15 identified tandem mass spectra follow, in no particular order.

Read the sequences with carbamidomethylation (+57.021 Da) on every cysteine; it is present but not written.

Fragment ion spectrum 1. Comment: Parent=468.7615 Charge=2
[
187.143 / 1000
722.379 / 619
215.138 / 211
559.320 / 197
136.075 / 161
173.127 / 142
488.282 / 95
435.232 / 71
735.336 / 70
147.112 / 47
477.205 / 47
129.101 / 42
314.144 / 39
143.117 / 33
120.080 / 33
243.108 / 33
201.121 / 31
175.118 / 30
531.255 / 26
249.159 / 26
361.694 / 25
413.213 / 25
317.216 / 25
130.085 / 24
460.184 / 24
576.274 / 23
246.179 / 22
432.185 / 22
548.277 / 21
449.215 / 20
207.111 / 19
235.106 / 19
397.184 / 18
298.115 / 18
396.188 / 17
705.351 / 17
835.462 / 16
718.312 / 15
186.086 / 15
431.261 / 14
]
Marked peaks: {"129.101": "y1-H2O", "130.085": "y1-NH3", "136.075": "Imm-Y", "147.112": "y1", "186.086": "int. NA", "187.143": "a2", "207.111": "int. YA-CO", "215.138": "b2", "235.106": "int. YA", "243.108": "int. AGN", "246.179": "y2", "314.144": "int. AGNA", "317.216": "y3", "361.694": "y7^2+", "431.261": "y4", "488.282": "y5", "559.320": "y6", "705.351": "y7-NH3", "722.379": "y7", "835.462": "y8"}
Plausible peptides: {"TLYAGNAVK": "99%"}
PTMs: none
Precursor error: +0.9 ppm
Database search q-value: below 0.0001

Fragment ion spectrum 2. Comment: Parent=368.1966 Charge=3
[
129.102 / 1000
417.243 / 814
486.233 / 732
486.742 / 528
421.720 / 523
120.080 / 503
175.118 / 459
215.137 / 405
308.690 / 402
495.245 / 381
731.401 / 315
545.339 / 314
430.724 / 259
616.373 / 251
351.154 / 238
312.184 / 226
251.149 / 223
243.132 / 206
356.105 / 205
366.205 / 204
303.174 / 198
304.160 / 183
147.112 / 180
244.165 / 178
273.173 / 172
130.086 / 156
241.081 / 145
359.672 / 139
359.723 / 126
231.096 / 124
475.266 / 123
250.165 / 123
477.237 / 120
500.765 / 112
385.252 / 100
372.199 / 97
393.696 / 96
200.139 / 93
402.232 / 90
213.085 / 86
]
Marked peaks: {"175.118": "y1", "200.139": "int. AK", "215.137": "a2", "243.132": "b2", "273.173": "y4^2+", "304.160": "y2", "308.690": "y5^2+", "366.205": "y6^2+", "417.243": "y3", "421.720": "y7-H2O^2+", "430.724": "y7^2+", "495.245": "y8^2+", "545.339": "y4", "616.373": "y5", "731.401": "y6"}
Plausible peptides: {"LEEDAKLER": "99%"}
PTMs: none
Precursor error: +1.2 ppm
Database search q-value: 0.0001

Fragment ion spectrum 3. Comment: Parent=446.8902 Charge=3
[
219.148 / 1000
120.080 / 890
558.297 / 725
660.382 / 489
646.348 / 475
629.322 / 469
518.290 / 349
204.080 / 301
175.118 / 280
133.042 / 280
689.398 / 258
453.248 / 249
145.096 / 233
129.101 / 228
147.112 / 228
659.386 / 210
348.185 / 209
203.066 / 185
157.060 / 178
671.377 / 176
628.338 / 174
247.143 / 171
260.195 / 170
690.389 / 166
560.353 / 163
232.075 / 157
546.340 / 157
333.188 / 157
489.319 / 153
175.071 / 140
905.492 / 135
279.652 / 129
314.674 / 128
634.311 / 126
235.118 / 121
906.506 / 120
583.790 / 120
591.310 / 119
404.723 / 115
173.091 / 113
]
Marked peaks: {"133.042": "Imm-C(cam)", "145.096": "a2", "173.091": "b2", "175.118": "y1", "279.652": "y5^2+", "404.723": "y7^2+", "453.248": "y8^2+", "558.297": "y5", "583.790": "y10^2+", "634.311": "y11^2+", "671.377": "y6", "905.492": "y8"}
Plausible peptides: {"ATTCPHLPGQTR": "99%"}
PTMs: only the fixed ones
Precursor error: -1.7 ppm
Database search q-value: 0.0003

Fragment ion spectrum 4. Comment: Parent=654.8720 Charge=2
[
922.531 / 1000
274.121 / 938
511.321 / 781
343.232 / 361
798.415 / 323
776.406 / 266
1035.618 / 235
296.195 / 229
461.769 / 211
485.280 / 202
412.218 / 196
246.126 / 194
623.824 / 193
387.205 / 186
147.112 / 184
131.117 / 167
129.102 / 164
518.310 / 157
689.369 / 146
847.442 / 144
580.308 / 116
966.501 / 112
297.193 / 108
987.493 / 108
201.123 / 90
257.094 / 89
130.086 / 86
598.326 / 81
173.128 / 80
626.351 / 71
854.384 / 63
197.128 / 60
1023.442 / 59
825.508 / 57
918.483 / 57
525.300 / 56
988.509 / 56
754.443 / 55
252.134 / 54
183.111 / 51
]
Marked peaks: {"129.102": "y1-H2O", "130.086": "y1-NH3", "147.112": "y1", "197.128": "int. PV", "246.126": "a2", "274.121": "b2", "297.193": "int. PAK", "343.232": "y3", "387.205": "b3", "412.218": "int. PAKD", "461.769": "y9^2+", "511.321": "y5", "518.310": "y10^2+", "580.308": "int. PAKDPA", "598.326": "y11^2+", "626.351": "y6", "754.443": "y7", "798.415": "b7", "922.531": "y9", "966.501": "b9", "1035.618": "y10"}
Plausible peptides: {"ICLPAKDPAPVK": "99%"}
PTMs: only the fixed ones
Precursor error: +1.8 ppm
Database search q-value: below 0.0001

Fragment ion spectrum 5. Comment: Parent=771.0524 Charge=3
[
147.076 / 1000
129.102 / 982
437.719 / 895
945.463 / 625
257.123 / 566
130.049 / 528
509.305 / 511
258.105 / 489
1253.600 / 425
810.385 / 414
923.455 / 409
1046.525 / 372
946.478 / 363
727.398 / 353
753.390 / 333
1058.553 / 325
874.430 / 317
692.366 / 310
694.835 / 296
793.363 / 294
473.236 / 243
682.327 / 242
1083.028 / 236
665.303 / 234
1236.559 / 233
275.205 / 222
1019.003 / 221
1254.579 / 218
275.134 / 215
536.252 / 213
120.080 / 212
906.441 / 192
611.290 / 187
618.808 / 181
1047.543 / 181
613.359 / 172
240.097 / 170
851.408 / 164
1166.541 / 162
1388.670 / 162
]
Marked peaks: {"130.049": "y1-NH3", "147.076": "y1", "257.123": "y2-H2O", "258.105": "y2-NH3", "275.134": "y2", "437.719": "b7^2+", "473.236": "b8^2+", "611.290": "y5", "613.359": "b5", "665.303": "y6-NH3", "682.327": "y6", "694.835": "b12^2+", "727.398": "b6", "793.363": "y7-NH3", "810.385": "y7", "874.430": "b7", "906.441": "y16^2+", "923.455": "y8", "945.463": "b8", "946.478": "b17-NH3^2+", "1019.003": "b18^2+", "1058.553": "b9", "1083.028": "b19^2+", "1166.541": "y10", "1236.559": "y11-NH3", "1253.600": "y11", "1388.670": "b12"}
Plausible peptides: {"KLEELNM[Oxidation]ALSNELQAHAQQQ": "99%"}
PTMs: oxidation on M7
Precursor error: +3.4 ppm
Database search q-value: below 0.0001

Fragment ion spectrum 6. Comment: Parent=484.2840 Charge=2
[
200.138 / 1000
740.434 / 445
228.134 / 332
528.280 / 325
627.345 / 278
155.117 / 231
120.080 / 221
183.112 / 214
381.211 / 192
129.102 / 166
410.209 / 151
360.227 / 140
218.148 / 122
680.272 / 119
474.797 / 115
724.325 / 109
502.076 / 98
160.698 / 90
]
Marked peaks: {"120.080": "Imm-F", "129.102": "y1-H2O", "200.138": "a2", "218.148": "y2", "228.134": "b2", "360.227": "int. IVF", "381.211": "y3", "410.209": "int. VFY", "528.280": "y4", "627.345": "y5", "740.434": "y6"}
Plausible peptides: {"NLIVFYAK": "99%"}
PTMs: none
Precursor error: -0.4 ppm
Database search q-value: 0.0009

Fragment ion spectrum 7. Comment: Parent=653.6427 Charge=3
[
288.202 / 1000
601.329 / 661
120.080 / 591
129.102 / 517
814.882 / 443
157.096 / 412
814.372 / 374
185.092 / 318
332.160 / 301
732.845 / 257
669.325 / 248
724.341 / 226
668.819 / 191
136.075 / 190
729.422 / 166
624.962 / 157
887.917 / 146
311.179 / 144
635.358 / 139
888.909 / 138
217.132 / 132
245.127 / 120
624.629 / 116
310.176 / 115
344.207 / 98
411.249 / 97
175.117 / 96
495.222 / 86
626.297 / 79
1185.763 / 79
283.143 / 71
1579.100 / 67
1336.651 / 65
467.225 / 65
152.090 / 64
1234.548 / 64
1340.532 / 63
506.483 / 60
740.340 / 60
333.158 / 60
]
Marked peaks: {"120.080": "Imm-F", "136.075": "Imm-Y", "157.096": "a2", "175.117": "y1", "185.092": "b2", "217.132": "int. PF-CO", "245.127": "int. PF", "288.202": "y2", "332.160": "b3", "467.225": "a4", "495.222": "b4", "601.329": "y5", "624.629": "y15^3+", "624.962": "y15^3+ isotope", "668.819": "y11^2+", "669.325": "y11^2+ isotope", "724.341": "y12-NH3^2+", "729.422": "y6", "732.845": "y12^2+", "814.372": "y13^2+", "887.917": "y14^2+"}
Plausible peptides: {"SPFYQSSCCLKPTDLR": "99%"}
PTMs: only the fixed ones
Precursor error: +1.9 ppm
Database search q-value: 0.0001

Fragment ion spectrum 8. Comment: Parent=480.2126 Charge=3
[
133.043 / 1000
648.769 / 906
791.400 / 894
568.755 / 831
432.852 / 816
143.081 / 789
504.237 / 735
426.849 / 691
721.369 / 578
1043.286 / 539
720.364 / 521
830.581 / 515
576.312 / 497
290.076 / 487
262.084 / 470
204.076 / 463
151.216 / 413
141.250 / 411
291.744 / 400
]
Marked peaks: {"133.043": "Imm-C(cam)", "143.081": "b2", "432.852": "y12^3+", "504.237": "y10^2+", "568.755": "y11^2+", "576.312": "y5", "648.769": "y12^2+", "720.364": "y7", "791.400": "y8"}
Plausible peptides: {"AACESEAGSTGKDR": "90%"}
PTMs: only the fixed ones
Precursor error: +0.4 ppm
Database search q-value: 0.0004

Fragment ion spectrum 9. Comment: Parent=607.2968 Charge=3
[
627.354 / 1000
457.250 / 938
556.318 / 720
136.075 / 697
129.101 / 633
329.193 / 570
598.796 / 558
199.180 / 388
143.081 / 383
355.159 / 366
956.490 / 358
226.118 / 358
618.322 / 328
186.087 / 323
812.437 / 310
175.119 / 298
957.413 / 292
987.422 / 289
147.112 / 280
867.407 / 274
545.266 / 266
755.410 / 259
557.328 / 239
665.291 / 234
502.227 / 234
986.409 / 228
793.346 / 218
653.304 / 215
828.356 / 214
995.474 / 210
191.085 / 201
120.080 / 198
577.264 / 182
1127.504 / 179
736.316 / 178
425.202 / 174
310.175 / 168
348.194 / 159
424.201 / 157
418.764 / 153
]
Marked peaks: {"120.080": "Imm-F", "136.075": "Imm-Y", "175.119": "y1", "186.087": "int. GQ", "226.118": "b3", "329.193": "y3", "355.159": "int. PQE", "457.250": "y4", "502.227": "int. PQEF", "556.318": "y5", "627.354": "y6", "665.291": "int. PQEFY", "755.410": "y7", "793.346": "b7", "812.437": "y8", "956.490": "y10"}
Plausible peptides: {"GAPQEFYAGSGQAVQGPR": "99%"}
PTMs: none
Precursor error: +2.0 ppm
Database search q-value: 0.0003

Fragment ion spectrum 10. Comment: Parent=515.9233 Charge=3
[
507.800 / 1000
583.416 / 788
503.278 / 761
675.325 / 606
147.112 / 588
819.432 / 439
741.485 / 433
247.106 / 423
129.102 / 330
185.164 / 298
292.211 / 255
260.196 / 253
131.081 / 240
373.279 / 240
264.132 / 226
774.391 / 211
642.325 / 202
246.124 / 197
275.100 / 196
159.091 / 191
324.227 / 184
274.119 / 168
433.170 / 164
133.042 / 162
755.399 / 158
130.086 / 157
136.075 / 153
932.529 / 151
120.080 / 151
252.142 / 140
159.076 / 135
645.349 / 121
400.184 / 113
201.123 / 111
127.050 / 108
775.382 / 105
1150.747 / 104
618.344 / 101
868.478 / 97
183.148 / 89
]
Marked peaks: {"129.102": "y1-H2O", "130.086": "y1-NH3", "133.042": "Imm-C(cam)", "147.112": "y1", "201.123": "y2-NH3", "252.142": "y5^2+", "503.278": "y5", "675.325": "y7", "774.391": "y8"}
Plausible peptides: {"GDINVCLVGDPSTAK": "90%"}
PTMs: only the fixed ones
Precursor error: -1.5 ppm
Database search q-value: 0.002

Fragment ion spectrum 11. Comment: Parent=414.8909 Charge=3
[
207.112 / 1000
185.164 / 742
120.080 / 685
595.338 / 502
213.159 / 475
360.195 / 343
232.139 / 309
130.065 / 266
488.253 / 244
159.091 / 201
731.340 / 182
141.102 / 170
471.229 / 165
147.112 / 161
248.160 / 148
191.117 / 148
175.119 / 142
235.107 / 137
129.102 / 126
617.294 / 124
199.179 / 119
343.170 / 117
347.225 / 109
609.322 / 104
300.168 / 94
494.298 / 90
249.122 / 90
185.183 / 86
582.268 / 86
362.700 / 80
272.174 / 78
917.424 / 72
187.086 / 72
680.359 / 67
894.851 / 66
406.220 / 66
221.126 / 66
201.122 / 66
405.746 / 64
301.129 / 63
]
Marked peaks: {"159.091": "Imm-W", "175.119": "y1", "185.164": "a2", "213.159": "b2", "232.139": "y2", "343.170": "y3-NH3", "360.195": "y3", "471.229": "y4-NH3", "488.253": "y4", "617.294": "y5", "731.340": "y6", "917.424": "y7"}
Plausible peptides: {"VIIWNEQQGR": "99%"}
PTMs: none
Precursor error: -0.6 ppm
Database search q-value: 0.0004

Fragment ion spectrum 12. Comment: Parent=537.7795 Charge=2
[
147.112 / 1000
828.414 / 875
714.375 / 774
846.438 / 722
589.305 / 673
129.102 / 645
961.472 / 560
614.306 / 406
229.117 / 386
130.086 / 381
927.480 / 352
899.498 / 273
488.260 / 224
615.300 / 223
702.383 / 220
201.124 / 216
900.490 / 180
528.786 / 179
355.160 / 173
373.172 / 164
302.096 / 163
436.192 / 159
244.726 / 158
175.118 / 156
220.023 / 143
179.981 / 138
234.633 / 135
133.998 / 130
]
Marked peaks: {"175.118": "y1", "201.124": "a2", "229.117": "b2", "355.160": "b4-H2O", "373.172": "b4", "488.260": "y4", "589.305": "y5", "702.383": "y6", "846.438": "y8", "961.472": "y9"}
Plausible peptides: {"IDGSITGQQR": "99%"}
PTMs: none
Precursor error: -1.9 ppm
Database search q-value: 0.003

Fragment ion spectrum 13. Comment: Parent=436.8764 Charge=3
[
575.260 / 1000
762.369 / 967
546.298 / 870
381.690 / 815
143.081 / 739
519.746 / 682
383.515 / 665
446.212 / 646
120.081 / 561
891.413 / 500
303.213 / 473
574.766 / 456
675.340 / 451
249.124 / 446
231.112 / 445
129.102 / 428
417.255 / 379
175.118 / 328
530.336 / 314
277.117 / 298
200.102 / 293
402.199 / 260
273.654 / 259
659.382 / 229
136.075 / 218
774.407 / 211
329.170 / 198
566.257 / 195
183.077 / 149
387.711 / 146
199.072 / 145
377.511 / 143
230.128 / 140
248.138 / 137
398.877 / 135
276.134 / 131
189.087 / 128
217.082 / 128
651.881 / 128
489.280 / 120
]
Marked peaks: {"120.081": "Imm-F", "143.081": "b2", "175.118": "y1", "189.087": "int. ES-CO", "199.072": "int. ES-H2O", "200.102": "int. AQ", "217.082": "int. ES", "248.138": "int. QF-CO", "249.124": "int. FE-CO", "273.654": "y5^2+", "276.134": "int. QF", "277.117": "int. FE", "303.213": "y2", "329.170": "y6-H2O^2+", "381.690": "y7^2+", "446.212": "y8^2+", "489.280": "y4", "519.746": "y9^2+", "546.298": "y5", "574.766": "y10-H2O^2+", "575.260": "y10-NH3^2+", "675.340": "y6", "762.369": "y7", "891.413": "y8"}
Plausible peptides: {"AAQFESEGGEKR": "99%"}
PTMs: none
Precursor error: -2.5 ppm
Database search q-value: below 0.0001

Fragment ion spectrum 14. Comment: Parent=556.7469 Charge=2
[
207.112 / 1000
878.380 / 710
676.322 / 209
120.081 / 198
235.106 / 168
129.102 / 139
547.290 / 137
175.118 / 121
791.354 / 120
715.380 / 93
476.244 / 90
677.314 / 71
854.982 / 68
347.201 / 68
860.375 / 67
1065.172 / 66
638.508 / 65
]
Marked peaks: {"120.081": "Imm-F", "175.118": "y1", "207.112": "a2", "235.106": "b2", "347.201": "y3", "476.244": "y4", "676.322": "y6", "791.354": "y7", "860.375": "y8-H2O", "878.380": "y8"}
Plausible peptides: {"SFSDEAEATR": "99%"}
PTMs: none
Precursor error: +1.0 ppm
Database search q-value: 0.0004

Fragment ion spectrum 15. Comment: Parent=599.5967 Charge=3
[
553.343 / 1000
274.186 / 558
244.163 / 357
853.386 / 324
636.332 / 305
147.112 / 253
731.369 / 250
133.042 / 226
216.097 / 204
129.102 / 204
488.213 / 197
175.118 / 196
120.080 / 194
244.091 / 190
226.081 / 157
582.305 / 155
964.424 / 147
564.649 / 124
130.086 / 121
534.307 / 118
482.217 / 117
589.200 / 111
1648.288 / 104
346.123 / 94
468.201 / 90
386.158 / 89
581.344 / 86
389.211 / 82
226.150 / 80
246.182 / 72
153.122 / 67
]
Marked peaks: {"120.080": "Imm-F", "129.102": "y1-H2O", "130.086": "y1-NH3", "133.042": "Imm-C(cam)", "147.112": "y1", "216.097": "a2", "226.081": "b2-H2O", "244.091": "b2", "246.182": "y2", "346.123": "int. ESE", "482.217": "y9-H2O^2+", "589.200": "b5", "636.332": "y6", "853.386": "y8", "964.424": "y9-NH3"}
Plausible peptides: {"NESEELNQGCGADFVK": "90%"}
PTMs: only the fixed ones
Precursor error: -0.0 ppm
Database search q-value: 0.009

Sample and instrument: Source species: Caenorhabditis elegans. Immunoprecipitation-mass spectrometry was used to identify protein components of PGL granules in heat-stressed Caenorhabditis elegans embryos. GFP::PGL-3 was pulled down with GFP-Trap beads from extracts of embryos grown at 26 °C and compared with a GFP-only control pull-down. Sample conditions: material: embryos; treatment: heat stress (26 °C); extract: GFP-Trap immunoprecipitation. Digestion protease: trypsin. Tandem mass spectra were obtained on Orbitrap Exploris 480 by means of HCD fragmentation.